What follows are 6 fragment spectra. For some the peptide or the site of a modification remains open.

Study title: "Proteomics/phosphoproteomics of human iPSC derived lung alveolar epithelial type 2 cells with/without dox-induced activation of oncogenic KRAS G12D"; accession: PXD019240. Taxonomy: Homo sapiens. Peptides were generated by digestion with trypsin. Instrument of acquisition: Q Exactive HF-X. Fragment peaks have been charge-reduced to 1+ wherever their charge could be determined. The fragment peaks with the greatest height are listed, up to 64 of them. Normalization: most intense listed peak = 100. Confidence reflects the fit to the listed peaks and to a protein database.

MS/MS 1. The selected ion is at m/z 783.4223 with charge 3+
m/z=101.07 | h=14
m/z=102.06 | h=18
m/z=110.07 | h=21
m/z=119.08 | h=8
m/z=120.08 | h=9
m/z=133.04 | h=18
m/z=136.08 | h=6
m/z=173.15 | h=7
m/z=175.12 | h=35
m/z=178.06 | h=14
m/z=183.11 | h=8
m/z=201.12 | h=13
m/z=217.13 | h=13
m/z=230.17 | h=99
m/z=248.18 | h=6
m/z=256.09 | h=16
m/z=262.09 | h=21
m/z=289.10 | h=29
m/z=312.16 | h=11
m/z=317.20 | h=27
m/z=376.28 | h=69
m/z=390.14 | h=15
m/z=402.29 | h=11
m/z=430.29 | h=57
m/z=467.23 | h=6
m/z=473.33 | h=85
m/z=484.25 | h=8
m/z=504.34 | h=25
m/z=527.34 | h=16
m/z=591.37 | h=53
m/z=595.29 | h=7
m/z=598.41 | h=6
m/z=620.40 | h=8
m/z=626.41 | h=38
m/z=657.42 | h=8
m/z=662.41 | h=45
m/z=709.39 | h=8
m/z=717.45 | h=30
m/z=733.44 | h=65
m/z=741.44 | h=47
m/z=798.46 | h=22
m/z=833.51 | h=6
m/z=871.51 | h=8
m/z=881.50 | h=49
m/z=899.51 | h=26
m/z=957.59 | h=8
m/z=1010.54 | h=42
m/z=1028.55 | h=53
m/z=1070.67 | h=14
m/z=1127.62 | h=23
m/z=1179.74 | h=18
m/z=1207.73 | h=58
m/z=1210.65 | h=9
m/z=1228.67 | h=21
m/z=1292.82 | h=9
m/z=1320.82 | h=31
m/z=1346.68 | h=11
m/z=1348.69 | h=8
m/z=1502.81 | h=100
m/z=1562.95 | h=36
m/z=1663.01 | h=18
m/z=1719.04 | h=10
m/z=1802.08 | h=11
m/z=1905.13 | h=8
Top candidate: (+229.16)-SLPVDGTEVTC(+57.02)QVAASQK(+229.16)
Probability: 0.99
Mods: a TMT 6/10/11-plex tag on the N-terminus, carbamidomethylation on C11 and a TMT 6/10/11-plex tag on K18
Elemental formula: C94[13C]8H172N24[15N]2O34S
Calculated mass: 2347.2459 Da
Explained intensity: 60%
Backbone bonds with an ion: 15 of 17
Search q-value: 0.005
Organism: Homo sapiens
Stretches of unproven order: C11-V13
Fragment assignments:
- Imm-Q, 101.07
- Imm-E, 102.06
- Imm-C(cam), 133.04
- internal-VT-18, 183.11
- internal-VT, 201.12
- cleaved tag, 230.17
- internal-TC(+57.02), 262.09
- internal-C(+57.02)Q, 289.10
- internal-PVD, 312.16
- b1, 317.20
- y1, 376.28
- internal-TC(+57.02)Q, 390.14
- a2, 402.29
- b2, 430.29
- y2, 504.34
- b3, 527.34
- y3, 591.37
- a4, 598.41
- b4, 626.41
- y4, 662.41
- y5, 733.44
- b5, 741.44
- b6, 798.46
- a7, 871.51
- b7-18, 881.50
- b7, 899.51
- b8-18, 1010.54
- b8, 1028.55
- b9, 1127.62
- b10-18, 1210.65
- b10, 1228.67

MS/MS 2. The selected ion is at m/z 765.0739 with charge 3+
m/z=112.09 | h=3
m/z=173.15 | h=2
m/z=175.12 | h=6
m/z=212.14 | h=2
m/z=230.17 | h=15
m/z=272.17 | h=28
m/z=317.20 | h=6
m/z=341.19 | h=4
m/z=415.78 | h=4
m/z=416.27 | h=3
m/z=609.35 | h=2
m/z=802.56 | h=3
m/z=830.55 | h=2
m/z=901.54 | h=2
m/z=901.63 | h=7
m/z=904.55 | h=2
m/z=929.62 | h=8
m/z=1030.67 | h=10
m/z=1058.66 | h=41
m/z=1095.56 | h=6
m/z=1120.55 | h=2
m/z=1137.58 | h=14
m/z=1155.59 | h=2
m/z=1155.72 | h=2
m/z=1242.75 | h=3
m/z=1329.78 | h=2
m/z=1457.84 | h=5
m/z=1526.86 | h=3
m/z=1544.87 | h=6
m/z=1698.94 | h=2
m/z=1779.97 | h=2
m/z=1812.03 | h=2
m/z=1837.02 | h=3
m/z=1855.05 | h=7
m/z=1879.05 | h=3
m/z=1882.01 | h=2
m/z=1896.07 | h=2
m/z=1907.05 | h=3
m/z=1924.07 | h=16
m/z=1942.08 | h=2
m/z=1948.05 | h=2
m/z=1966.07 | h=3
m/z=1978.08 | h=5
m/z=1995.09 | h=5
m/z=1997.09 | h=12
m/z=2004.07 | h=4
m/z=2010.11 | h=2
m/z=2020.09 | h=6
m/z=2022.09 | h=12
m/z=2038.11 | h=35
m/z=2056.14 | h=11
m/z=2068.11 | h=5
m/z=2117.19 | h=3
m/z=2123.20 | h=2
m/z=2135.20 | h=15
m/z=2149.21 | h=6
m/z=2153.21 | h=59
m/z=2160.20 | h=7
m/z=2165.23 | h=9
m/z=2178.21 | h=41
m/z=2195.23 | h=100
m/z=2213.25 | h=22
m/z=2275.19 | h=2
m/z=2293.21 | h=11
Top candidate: (+229.16)-SVGK(+229.16)VEPSSQSPGRS(+79.97)PR
Probability: 0.98
Mods: a TMT 6/10/11-plex tag on the N-terminus, a TMT 6/10/11-plex tag on K4 and phosphorylation on S15
Elemental formula: C88[13C]8H164N27[15N]2O33P
Calculated mass: 2292.1993 Da
Explained intensity: 36%
Backbone bonds with an ion: 14 of 16
Organism: Homo sapiens
Stretches of unproven order: G3-K4, P12-G13
Fragment assignments:
- Imm-R-17, 112.09
- y1, 175.12
- cleaved tag, 230.17
- y2, 272.17
- b1, 317.20
- y3-98, 341.19
- b4^2, 415.78
- b2, 416.27
- a4, 802.56
- b4, 830.55
- a5, 901.63
- b5, 929.62
- a6, 1030.67
- b6, 1058.66
- y11-98, 1137.58
- b7, 1155.72
- b8, 1242.75
- b9, 1329.78
- b10, 1457.84
- b11-18, 1526.86
- b11, 1544.87
- b13, 1698.94
- y15-98, 1779.97
- b14-18, 1837.02
- b14, 1855.05
- y16-98, 1879.05
- b15-98, 1924.07
- precursor, 2293.21

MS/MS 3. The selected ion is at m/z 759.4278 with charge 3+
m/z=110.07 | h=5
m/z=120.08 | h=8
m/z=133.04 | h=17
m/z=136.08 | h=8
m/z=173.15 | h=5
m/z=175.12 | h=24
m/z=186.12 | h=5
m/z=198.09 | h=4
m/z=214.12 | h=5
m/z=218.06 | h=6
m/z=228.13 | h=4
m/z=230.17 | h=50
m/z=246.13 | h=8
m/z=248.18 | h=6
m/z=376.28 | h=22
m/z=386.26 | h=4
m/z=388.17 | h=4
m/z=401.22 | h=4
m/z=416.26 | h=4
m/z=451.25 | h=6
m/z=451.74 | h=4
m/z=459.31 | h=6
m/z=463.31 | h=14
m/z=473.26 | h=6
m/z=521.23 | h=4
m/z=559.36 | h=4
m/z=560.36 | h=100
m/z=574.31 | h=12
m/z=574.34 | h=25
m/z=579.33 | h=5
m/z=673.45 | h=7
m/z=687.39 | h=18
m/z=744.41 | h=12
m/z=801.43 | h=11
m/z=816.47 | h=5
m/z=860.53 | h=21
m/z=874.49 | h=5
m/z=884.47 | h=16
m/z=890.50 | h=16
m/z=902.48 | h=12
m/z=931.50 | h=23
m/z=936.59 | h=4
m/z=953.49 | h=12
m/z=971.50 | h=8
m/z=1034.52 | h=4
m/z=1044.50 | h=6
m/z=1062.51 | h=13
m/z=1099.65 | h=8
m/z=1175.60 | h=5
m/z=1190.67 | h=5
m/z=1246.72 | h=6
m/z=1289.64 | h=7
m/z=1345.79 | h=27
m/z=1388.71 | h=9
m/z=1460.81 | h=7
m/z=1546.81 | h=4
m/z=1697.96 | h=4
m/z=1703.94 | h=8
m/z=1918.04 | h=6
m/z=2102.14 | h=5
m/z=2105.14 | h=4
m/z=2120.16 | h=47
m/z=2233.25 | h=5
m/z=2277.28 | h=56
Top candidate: TK(+229.16)DIEDVFYK(+229.16)YGAIR
Probability: 0.99
Mods: a TMT 6/10/11-plex tag on K2 and a TMT 6/10/11-plex tag on K10
Elemental formula: C100[13C]8H168N22[15N]2O29
Calculated mass: 2275.2618 Da
Explained intensity: 28%
Backbone bonds with an ion: 11 of 14
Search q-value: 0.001
Organism: Homo sapiens
Stretches of unproven order: T1-K2, I4-E5, A13-I14
Fragment assignments:
- Imm-F, 120.08
- Imm-Y, 136.08
- y1, 175.12
- cleaved tag, 230.17
- y4, 416.26
- b2, 459.31
- b3, 574.34
- y5, 579.33
- b5, 816.47
- b6, 931.50
- y6, 936.59
- y7, 1099.65
- y8, 1246.72
- y9, 1345.79
- y10, 1460.81
- b10, 1697.96
- b12, 1918.04

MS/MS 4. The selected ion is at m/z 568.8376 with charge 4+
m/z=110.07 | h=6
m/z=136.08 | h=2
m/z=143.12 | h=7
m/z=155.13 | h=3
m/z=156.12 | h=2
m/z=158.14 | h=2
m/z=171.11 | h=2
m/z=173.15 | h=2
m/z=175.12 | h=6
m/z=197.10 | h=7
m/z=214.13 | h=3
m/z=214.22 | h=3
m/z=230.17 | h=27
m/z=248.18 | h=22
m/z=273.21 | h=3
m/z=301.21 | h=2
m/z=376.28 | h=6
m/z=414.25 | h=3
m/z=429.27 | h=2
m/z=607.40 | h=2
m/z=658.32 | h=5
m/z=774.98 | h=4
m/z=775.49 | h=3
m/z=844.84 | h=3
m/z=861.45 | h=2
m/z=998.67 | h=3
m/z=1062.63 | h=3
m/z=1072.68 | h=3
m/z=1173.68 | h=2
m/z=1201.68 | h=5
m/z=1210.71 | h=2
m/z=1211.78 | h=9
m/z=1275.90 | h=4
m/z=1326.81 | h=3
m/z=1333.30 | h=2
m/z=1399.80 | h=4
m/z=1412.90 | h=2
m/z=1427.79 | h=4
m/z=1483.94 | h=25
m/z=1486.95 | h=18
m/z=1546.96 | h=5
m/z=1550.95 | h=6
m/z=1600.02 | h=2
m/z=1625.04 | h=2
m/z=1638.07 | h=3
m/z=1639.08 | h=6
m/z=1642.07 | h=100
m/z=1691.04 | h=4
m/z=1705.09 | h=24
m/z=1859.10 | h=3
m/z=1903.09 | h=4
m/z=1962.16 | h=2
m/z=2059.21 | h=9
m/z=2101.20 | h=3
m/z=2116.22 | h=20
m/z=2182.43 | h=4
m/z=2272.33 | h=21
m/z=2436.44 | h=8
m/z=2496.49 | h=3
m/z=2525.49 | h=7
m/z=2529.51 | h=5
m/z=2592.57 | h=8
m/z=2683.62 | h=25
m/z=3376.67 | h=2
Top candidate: GRPSGK(+229.16)GIVEFSGK(+229.16)PAAR
Probability: 0.80
Not ruled out: something unlisted (0.20)
Fragment assignments:
- y1, 175.12
- b2-17, 197.10
- b2, 214.13
- cleaved tag, 230.17
- y4, 414.25
- y8, 1062.63
- b10, 1210.71
- b12-17, 1427.79
- b14, 1859.10
- y15, 1962.16
- y16, 2059.21
- precursor, 2272.33

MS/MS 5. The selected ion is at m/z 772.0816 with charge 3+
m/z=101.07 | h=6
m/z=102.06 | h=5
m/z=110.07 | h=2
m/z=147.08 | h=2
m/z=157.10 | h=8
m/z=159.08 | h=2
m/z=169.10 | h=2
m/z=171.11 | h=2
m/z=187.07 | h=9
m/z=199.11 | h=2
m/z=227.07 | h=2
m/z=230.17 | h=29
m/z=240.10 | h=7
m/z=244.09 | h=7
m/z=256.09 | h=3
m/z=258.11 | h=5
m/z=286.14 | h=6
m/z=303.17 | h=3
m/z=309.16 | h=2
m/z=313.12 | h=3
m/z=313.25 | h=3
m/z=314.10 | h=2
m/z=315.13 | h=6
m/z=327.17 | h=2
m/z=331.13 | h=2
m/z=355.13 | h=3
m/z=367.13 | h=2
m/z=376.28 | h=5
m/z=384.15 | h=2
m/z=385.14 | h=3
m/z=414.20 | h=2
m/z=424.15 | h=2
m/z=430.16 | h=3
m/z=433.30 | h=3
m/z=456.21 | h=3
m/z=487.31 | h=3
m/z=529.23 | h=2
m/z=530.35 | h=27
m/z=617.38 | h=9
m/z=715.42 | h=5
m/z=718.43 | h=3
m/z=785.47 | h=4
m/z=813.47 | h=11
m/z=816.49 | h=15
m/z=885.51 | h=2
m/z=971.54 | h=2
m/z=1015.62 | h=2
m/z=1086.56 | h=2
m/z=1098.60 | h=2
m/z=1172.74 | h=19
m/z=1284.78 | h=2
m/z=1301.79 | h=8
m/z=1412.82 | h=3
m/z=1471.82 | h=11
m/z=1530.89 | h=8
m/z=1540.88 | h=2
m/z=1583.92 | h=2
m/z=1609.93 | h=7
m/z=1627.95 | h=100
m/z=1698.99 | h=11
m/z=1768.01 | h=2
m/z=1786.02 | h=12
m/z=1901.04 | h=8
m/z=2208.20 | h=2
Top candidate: VGEQDSAPTQEK(+229.16)PTSPGK(+229.16)
Probability: 0.98
Mods: a TMT 6/10/11-plex tag on K12 and a TMT 6/10/11-plex tag on K18
Elemental formula: C93[13C]8H166N24[15N]2O35
Calculated mass: 2313.2218 Da
Explained intensity: 82%
Backbone bonds with an ion: 15 of 17
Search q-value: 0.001
Organism: Homo sapiens
Stretches of unproven order: V1-G2, K12-P13
Fragment assignments:
- Imm-Q, 101.07
- Imm-E, 102.06
- b2, 157.10
- internal-SA, 159.08
- internal-AP, 169.10
- internal-PT-28, 171.11
- internal-GE, 187.07
- internal-PT, 199.11
- cleaved tag, 230.17
- internal-EQ-18, 240.10
- internal-QD, 244.09
- internal-EQ, 258.11
- b3, 286.14
- internal-PTQ-18, 309.16
- internal-QDS-18, 313.12
- internal-GEQ, 315.13
- internal-PTQ, 327.17
- internal-QDS, 331.13
- y1, 376.28
- b4, 414.20
- internal-GEQD, 430.16
- y2, 433.30
- internal-PTQE, 456.21
- internal-EK(+229.16), 487.31
- b5, 529.23
- y3, 530.35
- y4, 617.38
- y9^2, 715.42
- y5, 718.43
- internal-PTQEK(+229.16), 813.47
- y7, 1172.74
- y8, 1301.79
- y9-17, 1412.82
- y10, 1530.89
- y11-18, 1609.93
- y11, 1627.95
- y12, 1698.99
- y13-18, 1768.01
- y13, 1786.02
- y14, 1901.04

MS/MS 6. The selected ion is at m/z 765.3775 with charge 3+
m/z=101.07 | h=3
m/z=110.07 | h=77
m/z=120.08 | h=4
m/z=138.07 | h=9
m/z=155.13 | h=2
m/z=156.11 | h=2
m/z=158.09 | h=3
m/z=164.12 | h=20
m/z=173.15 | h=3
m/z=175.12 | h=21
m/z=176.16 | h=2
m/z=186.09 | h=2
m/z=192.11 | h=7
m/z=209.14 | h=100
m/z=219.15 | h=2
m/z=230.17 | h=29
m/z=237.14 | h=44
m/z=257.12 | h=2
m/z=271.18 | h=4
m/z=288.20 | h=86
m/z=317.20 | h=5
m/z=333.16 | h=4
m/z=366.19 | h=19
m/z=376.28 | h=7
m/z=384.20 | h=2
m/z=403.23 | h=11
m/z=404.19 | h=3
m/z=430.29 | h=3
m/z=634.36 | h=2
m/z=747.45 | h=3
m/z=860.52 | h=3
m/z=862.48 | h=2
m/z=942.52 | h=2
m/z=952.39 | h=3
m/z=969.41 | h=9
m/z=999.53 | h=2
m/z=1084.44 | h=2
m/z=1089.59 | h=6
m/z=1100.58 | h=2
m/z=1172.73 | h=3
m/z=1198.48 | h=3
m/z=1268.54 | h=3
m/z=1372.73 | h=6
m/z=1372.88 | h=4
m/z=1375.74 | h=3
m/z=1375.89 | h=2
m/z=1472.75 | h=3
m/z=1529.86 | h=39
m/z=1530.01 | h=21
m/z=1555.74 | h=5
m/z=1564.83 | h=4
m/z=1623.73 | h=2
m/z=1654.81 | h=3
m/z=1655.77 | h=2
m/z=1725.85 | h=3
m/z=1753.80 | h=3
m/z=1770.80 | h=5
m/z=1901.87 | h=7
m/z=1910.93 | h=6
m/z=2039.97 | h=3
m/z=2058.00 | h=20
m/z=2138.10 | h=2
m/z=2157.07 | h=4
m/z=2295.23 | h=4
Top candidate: HVFGQAVK(+229.16)NDQC(+57.02)YDDIR
Probability: 0.99
Mods: a TMT 6/10/11-plex tag on K8 and carbamidomethylation on C12
Elemental formula: C96[13C]4H153N28[15N]O31S
Calculated mass: 2293.1113 Da
Explained intensity: 71%
Backbone bonds with an ion: 12 of 16
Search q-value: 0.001
Organism: Homo sapiens
Stretches of unproven order: G4-Q5, Q11-D14
Fragment assignments:
- Imm-Q, 101.07
- Imm-H, 110.07
- Imm-F, 120.08
- y1-17, 158.09
- y1, 175.12
- internal-GQ, 186.09
- a2, 209.14
- cleaved tag, 230.17
- b2, 237.14
- internal-GQA, 257.12
- y2-17, 271.18
- y2, 288.20
- internal-FGQ, 333.16
- b3-18, 366.19
- b3, 384.20
- y3, 403.23
- internal-FGQA, 404.19
- y7-17, 952.39
- y7, 969.41
- y8, 1084.44
- y9, 1198.48
- y10, 1555.74
- y11, 1654.81
- y12, 1725.85
- y14, 1910.93
- y15-18, 2039.97
- y15, 2058.00
- y16, 2157.07